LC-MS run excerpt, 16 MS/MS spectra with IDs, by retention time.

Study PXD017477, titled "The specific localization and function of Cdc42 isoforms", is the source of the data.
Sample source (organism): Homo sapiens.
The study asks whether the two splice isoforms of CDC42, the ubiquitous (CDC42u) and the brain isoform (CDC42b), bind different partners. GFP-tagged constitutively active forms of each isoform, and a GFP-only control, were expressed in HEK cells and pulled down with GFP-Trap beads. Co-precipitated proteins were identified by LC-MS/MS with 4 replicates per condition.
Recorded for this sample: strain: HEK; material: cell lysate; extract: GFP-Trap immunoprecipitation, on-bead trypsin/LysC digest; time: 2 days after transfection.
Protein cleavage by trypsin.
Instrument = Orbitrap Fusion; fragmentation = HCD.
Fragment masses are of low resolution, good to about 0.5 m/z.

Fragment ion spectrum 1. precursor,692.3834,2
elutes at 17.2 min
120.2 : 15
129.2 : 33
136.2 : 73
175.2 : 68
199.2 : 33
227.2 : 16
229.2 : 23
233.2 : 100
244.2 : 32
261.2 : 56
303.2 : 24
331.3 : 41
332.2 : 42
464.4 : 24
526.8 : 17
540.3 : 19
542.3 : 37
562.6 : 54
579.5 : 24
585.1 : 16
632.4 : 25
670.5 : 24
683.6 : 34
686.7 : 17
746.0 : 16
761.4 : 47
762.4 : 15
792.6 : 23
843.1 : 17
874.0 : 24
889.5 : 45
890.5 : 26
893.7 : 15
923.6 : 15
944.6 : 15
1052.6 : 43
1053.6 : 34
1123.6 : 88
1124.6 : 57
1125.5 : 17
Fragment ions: 175.2 [y1]; 331.3 [y2]; 670.5 [y5]; 464.4 [y7++]; 579.5 [y9++]; 227.2 [b2]; 540.3 [y4-NH3]; 199.2 [a2]; 683.6 [p-H2O++]
First choice: LITEQELPERR
Reliability: 99%
Formula: C59H102N18O20
Precursor error: +0.3 ppm
Protein: Dynamin-binding protein (DNMBP, Q6XZF7)
Precursor neutral mass: 1382.752 Da

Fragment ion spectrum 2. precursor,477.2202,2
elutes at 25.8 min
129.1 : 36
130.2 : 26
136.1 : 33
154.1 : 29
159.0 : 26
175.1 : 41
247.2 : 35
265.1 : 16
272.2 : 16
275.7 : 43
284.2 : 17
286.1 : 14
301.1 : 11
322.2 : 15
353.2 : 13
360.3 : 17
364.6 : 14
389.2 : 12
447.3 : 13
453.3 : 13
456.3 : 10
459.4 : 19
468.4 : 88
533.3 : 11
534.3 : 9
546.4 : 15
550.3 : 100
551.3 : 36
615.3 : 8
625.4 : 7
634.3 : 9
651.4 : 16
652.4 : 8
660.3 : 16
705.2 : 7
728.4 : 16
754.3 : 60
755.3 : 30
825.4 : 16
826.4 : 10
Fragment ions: 175.1 [y1]; 322.2 [y2]; 453.3 [y3]; 550.3 [y4]; 275.7 [y4++]; 651.4 [y5]; 754.3 [y6]; 825.4 [y7]; 533.3 [y4-NH3]; 286.1 [b3-NH3]; 615.3 [b6-NH3]; 468.4 [p-H2O++]; 551.3 [y4 13C]; 652.4 [y5 13C]; 755.3 [y6 13C]; 826.4 [y7 13C]
First choice: QACTPMFR
Reliability: 90%
Protein: Serine hydroxymethyltransferase, mitochondrial (SHMT2, P34897)
Precursor neutral mass: 952.426 Da

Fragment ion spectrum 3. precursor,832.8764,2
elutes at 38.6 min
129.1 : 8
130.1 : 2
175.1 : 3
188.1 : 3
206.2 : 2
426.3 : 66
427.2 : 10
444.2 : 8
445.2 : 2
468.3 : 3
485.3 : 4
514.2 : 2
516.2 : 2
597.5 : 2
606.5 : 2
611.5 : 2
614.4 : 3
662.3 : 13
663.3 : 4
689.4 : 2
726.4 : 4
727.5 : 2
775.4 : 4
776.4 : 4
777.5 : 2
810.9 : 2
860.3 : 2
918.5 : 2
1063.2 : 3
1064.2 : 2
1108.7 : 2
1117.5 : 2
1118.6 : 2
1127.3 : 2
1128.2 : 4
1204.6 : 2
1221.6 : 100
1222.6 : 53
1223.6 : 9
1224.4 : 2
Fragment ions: 775.4 [y7]; 1117.5 [y10]; 175.1 [b2]; 129.1 [y1-H2O]; 662.3 [y6 or b7]; 1118.6 [y10 13C]
First choice: SSTSNANDIIPECADK
Reliability: 90%
Protein: Ras GTPase-activating-like protein IQGAP2 (IQGAP2, Q13576)
Precursor neutral mass: 1663.738 Da

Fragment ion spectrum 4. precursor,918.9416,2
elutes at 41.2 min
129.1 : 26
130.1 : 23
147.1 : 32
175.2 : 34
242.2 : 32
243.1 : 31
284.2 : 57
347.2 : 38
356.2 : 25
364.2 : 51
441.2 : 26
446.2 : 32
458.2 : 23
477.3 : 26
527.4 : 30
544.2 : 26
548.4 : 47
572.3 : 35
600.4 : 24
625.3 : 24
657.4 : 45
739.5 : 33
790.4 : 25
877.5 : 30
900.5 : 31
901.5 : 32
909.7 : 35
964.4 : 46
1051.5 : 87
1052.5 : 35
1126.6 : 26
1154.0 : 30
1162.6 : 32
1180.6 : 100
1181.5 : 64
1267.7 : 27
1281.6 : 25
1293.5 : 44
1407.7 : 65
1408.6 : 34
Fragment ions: 147.1 [y1]; 364.2 [y3]; 477.3 [y4]; 548.4 [y5]; 790.4 [y7]; 877.5 [y8]; 964.4 [y9]; 1051.5 [y10]; 1180.6 [y11]; 1293.5 [y12]; 1407.7 [y13]; 544.2 [b5]; 657.4 [b6]; 129.1 [y1-H2O]; 347.2 [y3-NH3]; 284.2 [b3-H2O]; 527.4 [b5-NH3]; 909.7 [p-H2O++]; 1052.5 [y10 13C]; 1181.5 [y11 13C]; 1408.6 [y13 13C]
First choice: STIQNLESSSNQALNCK
Reliability: 90%
Protein: Intron Large complex component GCFC2 (GCFC2, P16383)
Precursor neutral mass: 1835.869 Da

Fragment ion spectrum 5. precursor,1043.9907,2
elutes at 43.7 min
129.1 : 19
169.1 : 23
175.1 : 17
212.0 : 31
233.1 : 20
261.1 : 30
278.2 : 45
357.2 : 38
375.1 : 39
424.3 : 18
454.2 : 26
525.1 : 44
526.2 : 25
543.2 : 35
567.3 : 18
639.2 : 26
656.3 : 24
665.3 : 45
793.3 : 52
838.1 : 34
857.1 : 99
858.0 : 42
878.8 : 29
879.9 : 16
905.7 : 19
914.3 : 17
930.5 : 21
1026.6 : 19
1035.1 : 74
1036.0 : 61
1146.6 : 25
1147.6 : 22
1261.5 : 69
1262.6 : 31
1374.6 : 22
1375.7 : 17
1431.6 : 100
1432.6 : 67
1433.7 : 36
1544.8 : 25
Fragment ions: 278.2 [y2]; 665.3 [y6]; 793.3 [y7]; 930.5 [y8]; 1146.6 [y10]; 1261.5 [y11]; 1374.6 [y12]; 1431.6 [y13]; 1544.8 [y14]; 857.1 [y16++]; 914.3 [y17++]; 261.1 [b2]; 375.1 [b3]; 543.2 [b5]; 656.3 [b6]; 129.1 [y1-H2O]; 357.2 [b3-H2O]; 454.2 [b4-H2O]; 525.1 [b5-H2O]; 639.2 [b6-NH3]; 233.1 [a2]; 1035.1 [p-H2O++]; 1147.6 [y10 13C]; 1262.6 [y11 13C]; 1375.7 [y12 13C]; 1432.6 [y13 13C]
First choice: EMNPALGIDCLHKGTNDMK
Reliability: 90%
Protein: T-complex protein 1 subunit epsilon (CCT5, P48643)
Precursor neutral mass: 2085.967 Da

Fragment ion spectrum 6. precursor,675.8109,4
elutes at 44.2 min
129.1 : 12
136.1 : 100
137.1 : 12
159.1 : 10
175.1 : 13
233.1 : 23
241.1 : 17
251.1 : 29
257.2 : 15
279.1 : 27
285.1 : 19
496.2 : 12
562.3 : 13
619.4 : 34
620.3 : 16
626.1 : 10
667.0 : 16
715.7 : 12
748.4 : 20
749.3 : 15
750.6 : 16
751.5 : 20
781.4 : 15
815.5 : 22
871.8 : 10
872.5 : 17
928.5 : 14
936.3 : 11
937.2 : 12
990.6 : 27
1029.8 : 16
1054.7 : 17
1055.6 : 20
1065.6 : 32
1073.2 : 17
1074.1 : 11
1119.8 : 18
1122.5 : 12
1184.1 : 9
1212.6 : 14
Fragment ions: 175.1 [y1]; 781.4 [y7]; 928.5 [y8]; 1065.6 [y9]; 1122.5 [y10]; 626.1 [y11++]; 815.5 [y14++]; 871.8 [y15++]; 936.3 [y16++]; 1029.8 [y18++]; 1073.2 [y19++]; 715.7 [y19+++]; 279.1 [b2]; 257.2 [y2-NH3]; 496.2 [y4-H2O]; 251.1 [a2]; 136.1 [immonium Y]
First choice: YDYNSGEELESYKGHFGPIHCVR
Reliability: 90%
Protein: Serine-threonine kinase receptor-associated protein (STRAP, Q9Y3F4)
Precursor neutral mass: 2699.214 Da

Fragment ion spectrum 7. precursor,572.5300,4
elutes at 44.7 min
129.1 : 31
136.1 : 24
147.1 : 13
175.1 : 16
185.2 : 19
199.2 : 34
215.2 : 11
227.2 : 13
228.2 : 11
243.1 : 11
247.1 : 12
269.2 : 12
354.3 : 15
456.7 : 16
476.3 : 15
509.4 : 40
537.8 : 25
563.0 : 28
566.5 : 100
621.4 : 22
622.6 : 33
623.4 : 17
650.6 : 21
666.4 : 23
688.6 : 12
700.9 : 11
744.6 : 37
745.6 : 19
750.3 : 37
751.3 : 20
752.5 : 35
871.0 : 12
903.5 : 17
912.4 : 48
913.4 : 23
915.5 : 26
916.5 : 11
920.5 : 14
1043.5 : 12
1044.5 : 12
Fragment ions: 147.1 [y1]; 621.4 [y5]; 750.3 [y6]; 920.5 [y8]; 509.4 [y9++]; 537.8 [y10++]; 566.5 [y11++]; 688.6 [y13++]; 666.4 [b7]; 912.4 [b9]; 456.7 [b9++]; 1043.5 [b10]; 129.1 [y1-H2O]; 903.5 [y8-NH3]; 622.6 [y18+++ or y12++]; 751.3 [y6 13C]; 913.4 [b9 13C]
First choice: TAIHTAAMDMLGGPGIESQCRK
Reliability: 90%
Protein: Hydroxysteroid dehydrogenase-like protein 2 (HSDL2, Q6YN16)
Precursor neutral mass: 2286.091 Da

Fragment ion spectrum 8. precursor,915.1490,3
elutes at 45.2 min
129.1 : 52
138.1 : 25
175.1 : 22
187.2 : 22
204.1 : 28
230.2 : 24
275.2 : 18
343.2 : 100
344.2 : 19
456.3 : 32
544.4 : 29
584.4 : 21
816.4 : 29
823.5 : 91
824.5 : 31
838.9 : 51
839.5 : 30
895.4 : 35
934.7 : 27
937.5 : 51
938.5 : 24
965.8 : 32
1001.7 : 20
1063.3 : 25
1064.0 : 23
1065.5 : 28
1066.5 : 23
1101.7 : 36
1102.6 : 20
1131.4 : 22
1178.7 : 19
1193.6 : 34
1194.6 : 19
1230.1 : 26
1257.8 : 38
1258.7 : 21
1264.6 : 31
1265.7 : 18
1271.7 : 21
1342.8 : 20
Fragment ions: 275.2 [y2]; 138.1 [y2++]; 544.4 [y5]; 816.4 [y8]; 1101.7 [y11]; 1271.7 [y13]; 1342.8 [y14]; 965.8 [y21++]; 1257.8 [y26++]; 838.9 [y26+++]; 230.2 [b2]; 129.1 [y1-H2O]; 1102.6 [y11 13C]
First choice: TKPQDMISAGGESVAGITAISGKPGDKK
Reliability: 90%
Formula: C116H199N33O41S
Precursor error: +1.1 ppm
Protein: Calpastatin (CAST, P20810)
Precursor neutral mass: 2742.425 Da

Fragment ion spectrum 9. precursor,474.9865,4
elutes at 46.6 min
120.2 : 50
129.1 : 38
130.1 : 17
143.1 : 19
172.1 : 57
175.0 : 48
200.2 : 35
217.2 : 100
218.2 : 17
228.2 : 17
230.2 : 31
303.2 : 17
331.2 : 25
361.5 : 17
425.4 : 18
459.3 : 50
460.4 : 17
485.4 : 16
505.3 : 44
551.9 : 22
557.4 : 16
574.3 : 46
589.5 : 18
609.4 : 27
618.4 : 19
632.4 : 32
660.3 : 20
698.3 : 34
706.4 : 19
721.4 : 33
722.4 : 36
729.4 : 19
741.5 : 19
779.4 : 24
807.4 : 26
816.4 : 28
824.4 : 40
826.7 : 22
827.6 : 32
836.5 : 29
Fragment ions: 175.0 [y1]; 303.2 [y2]; 459.3 [y4]; 230.2 [y4++]; 574.3 [y5]; 721.4 [y6]; 361.5 [y6++]; 824.4 [y7]; 741.5 [y13++]; 551.9 [y15+++]; 557.4 [y5-NH3]; 807.4 [y7-NH3]; 217.2 [a2]; 120.2 [immonium F]; 460.4 [y4 13C]
First choice: MLGNGRLEAMCFDGVKR
Reliability: 90%
Protein: Eukaryotic translation initiation factor 1A, X-chromosomal (EIF1AX, P47813)
Precursor neutral mass: 1895.917 Da

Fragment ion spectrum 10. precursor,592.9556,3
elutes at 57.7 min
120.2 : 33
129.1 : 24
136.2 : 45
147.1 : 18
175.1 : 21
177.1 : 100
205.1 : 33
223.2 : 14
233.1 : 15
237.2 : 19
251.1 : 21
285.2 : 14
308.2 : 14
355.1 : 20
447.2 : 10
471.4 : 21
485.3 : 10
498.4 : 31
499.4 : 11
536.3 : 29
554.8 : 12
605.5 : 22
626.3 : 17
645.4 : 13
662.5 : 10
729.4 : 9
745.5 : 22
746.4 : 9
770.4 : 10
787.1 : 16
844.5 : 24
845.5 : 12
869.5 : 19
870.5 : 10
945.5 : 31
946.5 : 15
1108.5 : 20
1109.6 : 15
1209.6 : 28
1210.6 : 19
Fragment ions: 147.1 [y1]; 471.4 [y4]; 729.4 [y6]; 844.5 [y7]; 945.5 [y8]; 1108.5 [y9]; 554.8 [y9++]; 1209.6 [y10]; 605.5 [y10++]; 787.1 [y13++]; 205.1 [b2]; 308.2 [b3]; 129.1 [y1-H2O]; 177.1 [a2]; 120.2 [immonium F]; 136.2 [immonium Y]; 845.5 [y7 13C]; 946.5 [y8 13C]; 1109.6 [y9 13C]; 1210.6 [y10 13C]
First choice: GFCFITYTDEEPVKK
Reliability: 90%
Protein: Heterogeneous nuclear ribonucleoprotein D-like (HNRNPDL, O14979)
Precursor neutral mass: 1775.845 Da

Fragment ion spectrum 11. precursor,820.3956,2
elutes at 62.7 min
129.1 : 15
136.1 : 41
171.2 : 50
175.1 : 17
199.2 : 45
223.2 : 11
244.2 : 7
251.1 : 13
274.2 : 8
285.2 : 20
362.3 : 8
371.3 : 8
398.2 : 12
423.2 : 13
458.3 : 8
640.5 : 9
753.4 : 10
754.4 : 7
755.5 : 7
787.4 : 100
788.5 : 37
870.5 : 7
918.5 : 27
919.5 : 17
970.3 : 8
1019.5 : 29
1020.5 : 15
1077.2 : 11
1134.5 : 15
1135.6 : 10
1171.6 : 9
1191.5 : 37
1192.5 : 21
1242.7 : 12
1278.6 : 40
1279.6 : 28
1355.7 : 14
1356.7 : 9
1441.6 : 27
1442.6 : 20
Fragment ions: 175.1 [y1]; 274.2 [y2]; 458.3 [y4]; 787.4 [y7]; 918.5 [y8]; 1019.5 [y9]; 1134.5 [y10]; 1191.5 [y11]; 1278.6 [y12]; 1441.6 [y13]; 199.2 [b2]; 362.3 [b3]; 171.2 [a2]; 136.1 [immonium Y]; 788.5 [y7 13C]; 919.5 [y8 13C]; 1020.5 [y9 13C]; 1135.6 [y10 13C]; 1192.5 [y11 13C]; 1279.6 [y12 13C]; 1442.6 [y13 13C]
First choice: VVYSGDTMPCEALVR
Reliability: 90%
Protein: Zinc phosphodiesterase ELAC protein 2 (ELAC2, Q9BQ52)
Precursor neutral mass: 1638.777 Da

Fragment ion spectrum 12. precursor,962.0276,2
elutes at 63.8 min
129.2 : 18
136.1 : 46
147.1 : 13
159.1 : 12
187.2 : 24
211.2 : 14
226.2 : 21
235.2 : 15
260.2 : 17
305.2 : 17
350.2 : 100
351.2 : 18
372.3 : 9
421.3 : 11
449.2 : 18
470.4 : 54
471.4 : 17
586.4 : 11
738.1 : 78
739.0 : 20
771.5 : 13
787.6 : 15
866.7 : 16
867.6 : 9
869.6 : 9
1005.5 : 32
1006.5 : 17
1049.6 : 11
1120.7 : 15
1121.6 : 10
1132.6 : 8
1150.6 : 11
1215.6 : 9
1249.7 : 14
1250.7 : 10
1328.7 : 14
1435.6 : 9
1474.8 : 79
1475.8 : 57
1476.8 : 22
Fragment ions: 147.1 [y1]; 260.2 [y2]; 470.4 [y4]; 771.5 [y7]; 1049.6 [y9]; 1120.7 [y10]; 1249.7 [y11]; 1474.8 [y13]; 738.1 [y13++]; 787.6 [y14++]; 187.2 [b2]; 350.2 [b3]; 449.2 [b4]; 129.2 [y1-H2O]; 1435.6 [b13-H2O]; 159.1 [a2]; 421.3 [a4]; 136.1 [immonium Y]; 351.2 [b3 13C]; 471.4 [y4 13C]; 1121.6 [y10 13C]; 1250.7 [y11 13C]; 1475.8 [y13 13C]
First choice: SVYVPKEAYDSTLPLIK
Reliability: 99%
Formula: C90H143N19O27
Precursor error: +0.3 ppm
Protein: Serine/threonine-protein kinase MRCK alpha (CDC42BPA, Q5VT25)
Precursor neutral mass: 1922.041 Da

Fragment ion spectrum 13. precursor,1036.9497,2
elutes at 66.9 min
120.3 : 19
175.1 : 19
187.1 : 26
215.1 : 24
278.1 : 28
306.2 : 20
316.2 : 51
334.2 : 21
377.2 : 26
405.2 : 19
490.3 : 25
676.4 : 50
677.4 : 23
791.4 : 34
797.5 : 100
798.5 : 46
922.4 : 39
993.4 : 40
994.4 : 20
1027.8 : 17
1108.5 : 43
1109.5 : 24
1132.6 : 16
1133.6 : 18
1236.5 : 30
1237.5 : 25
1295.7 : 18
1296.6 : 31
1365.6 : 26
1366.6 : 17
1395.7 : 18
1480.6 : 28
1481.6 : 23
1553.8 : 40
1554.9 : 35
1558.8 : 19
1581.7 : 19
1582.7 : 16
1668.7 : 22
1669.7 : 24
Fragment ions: 175.1 [y1]; 278.1 [y2]; 377.2 [y3]; 490.3 [y4]; 676.4 [y6]; 791.4 [y7]; 922.4 [y8]; 993.4 [y9]; 1108.5 [y10]; 1236.5 [y11]; 1365.6 [y12]; 1480.6 [y13]; 1581.7 [y14]; 1668.7 [y15]; 187.1 [b2]; 334.2 [b3]; 405.2 [b4]; 316.2 [b3-H2O]; 1133.6 [b11-H2O]; 306.2 [a3]; 1027.8 [p-H2O++]; 120.3 [immonium F]; 677.4 [y6 13C]; 994.4 [y9 13C]; 1109.5 [y10 13C]; 1237.5 [y11 13C]; 1366.6 [y12 13C]; 1481.6 [y13 13C]; 1582.7 [y14 13C]; 1669.7 [y15 13C]
First choice: VSFASTDEQDAMDGELVCR
Reliability: 90%
Protein: Exportin-7 (XPO7, Q9UIA9)
Precursor neutral mass: 2071.885 Da

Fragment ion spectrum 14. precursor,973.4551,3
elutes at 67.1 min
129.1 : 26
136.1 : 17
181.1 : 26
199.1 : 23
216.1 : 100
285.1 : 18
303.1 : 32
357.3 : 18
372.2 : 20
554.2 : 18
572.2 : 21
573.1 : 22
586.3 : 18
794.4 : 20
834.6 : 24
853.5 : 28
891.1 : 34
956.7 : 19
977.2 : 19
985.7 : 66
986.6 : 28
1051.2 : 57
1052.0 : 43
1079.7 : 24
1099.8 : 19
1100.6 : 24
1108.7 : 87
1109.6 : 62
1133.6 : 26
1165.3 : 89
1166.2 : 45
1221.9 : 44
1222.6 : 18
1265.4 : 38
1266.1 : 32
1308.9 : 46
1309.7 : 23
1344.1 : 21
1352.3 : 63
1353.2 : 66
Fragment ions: 794.4 [y6]; 1079.7 [y9]; 834.6 [y15++]; 956.7 [y17++]; 985.7 [y18++]; 1051.2 [y19++]; 1108.7 [y20++]; 1165.3 [y21++]; 1221.9 [y22++]; 1265.4 [y23++]; 1308.9 [y24++]; 1352.3 [y25++]; 216.1 [b2]; 303.1 [b3]; 129.1 [y1-H2O]; 891.1 [y16-H2O++]; 199.1 [b2-NH3]; 285.1 [b3-H2O]; 372.2 [b4-H2O]; 572.2 [b6-H2O]
First choice: SQSSSLLDMGNMSASDLDVADRTKFDK
Reliability: 90%
Formula: C119H196N34O47S2
Precursor error: +0.0 ppm
Protein: Exocyst complex component 1 (EXOC1, Q9NV70)
Precursor neutral mass: 2917.343 Da

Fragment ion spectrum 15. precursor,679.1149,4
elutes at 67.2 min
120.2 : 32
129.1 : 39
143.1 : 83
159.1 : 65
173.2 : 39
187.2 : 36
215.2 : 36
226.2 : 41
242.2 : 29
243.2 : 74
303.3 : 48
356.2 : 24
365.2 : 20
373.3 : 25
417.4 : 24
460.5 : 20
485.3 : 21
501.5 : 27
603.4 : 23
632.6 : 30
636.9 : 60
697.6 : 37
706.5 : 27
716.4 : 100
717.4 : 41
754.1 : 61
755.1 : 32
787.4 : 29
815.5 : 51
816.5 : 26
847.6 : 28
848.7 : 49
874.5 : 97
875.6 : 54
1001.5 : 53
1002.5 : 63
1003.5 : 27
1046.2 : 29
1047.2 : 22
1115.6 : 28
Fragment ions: 303.3 [y2]; 716.4 [y6]; 815.5 [y7]; 1001.5 [y8]; 501.5 [y8++]; 754.1 [y13++]; 1046.2 [y19++]; 143.1 [a2]; 159.1 [immonium W]; 717.4 [y6 13C]; 816.5 [y7 13C]
First choice: GLPQVKPETASVCSTTLWVGQLDKR
Reliability: 90%
Protein: SR-related and CTD-associated factor 4 (SCAF4, O95104)
Precursor neutral mass: 2712.430 Da

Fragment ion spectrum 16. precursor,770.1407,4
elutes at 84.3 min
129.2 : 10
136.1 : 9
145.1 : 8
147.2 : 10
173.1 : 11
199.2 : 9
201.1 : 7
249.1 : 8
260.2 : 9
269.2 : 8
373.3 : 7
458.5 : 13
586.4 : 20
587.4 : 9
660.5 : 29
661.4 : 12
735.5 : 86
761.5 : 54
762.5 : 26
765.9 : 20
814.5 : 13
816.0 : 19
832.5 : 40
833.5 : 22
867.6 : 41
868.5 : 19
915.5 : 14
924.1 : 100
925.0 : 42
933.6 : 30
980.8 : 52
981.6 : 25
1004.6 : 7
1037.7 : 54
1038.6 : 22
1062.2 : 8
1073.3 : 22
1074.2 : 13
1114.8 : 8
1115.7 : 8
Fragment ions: 147.2 [y1]; 260.2 [y2]; 373.3 [y3]; 660.5 [y6]; 761.5 [y7]; 832.5 [y8]; 933.6 [y9]; 1004.6 [y10]; 816.0 [b15++]; 867.6 [b16++]; 924.1 [b17++]; 980.8 [b18++]; 1037.7 [b19++]; 1073.3 [b20++]; 129.2 [y1-H2O]; 586.4 [y5-NH3]; 814.5 [y8-H2O]; 1114.8 [b21-H2O++]; 765.9 [p-H2O++++]; 587.4 [y5-NH3 13C]; 661.4 [y6 13C]; 762.5 [y7 13C]; 833.5 [y8 13C]
First choice: LWGDHGQEALESAHVCLINATATGTEILK
Reliability: 90%
Protein: NEDD8-activating enzyme E1 regulatory subunit (NAE1, Q13564)
Precursor neutral mass: 3076.534 Da